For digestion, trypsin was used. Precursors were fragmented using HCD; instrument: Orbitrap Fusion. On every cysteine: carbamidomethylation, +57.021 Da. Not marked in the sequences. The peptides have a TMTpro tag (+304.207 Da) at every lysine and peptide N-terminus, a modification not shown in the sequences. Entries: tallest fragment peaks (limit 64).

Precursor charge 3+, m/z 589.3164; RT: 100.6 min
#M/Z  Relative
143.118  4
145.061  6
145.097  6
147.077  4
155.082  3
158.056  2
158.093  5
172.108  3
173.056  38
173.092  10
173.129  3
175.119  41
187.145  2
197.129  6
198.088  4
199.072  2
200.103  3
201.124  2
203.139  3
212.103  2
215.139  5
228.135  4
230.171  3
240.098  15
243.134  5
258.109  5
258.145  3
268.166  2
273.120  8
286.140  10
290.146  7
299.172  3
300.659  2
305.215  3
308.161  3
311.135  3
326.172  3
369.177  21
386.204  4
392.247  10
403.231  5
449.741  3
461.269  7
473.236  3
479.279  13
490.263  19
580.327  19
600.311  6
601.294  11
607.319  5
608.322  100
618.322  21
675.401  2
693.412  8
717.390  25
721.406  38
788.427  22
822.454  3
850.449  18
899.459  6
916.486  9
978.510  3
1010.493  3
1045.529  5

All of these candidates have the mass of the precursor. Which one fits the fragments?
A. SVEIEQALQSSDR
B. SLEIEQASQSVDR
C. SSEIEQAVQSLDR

Candidate C. b and y ion matches: 3 for A, 3 for B and 15 for C.

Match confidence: confident, 99%
Peak labels: 158.09: y1-NH3; 172.11: int(QA-CO); 173.13: int(SL-CO); 175.12: y1; 200.10: int(QA); 201.12: int(SL); 215.14: int(EI-CO); 228.14: int(VQ); 240.10: int(EQ-H2O); 243.13: int(EI); 258.11: int(EQ); 273.12: y2-NH3; 290.15: y2; 299.17: int(QAV); 300.66: y5-H2O 2+; 305.22: whole tag; 386.20: y3-NH3; 392.25: b1; 403.23: y3; 449.74: y8-H2O 2+; 461.27: b2-H2O; 473.24: y4-NH3; 479.28: b2; 490.26: y4; 580.33: a3; 600.31: y5-H2O; 601.29: y5-NH3; 608.32: b3; 618.32: y5; 693.41: a4; 717.39: y6; 721.41: b4; 788.43: y7; 822.45: a5; 850.45: b5; 899.46: y8-NH3; 916.49: y8; 978.51: b6; 1045.53: y9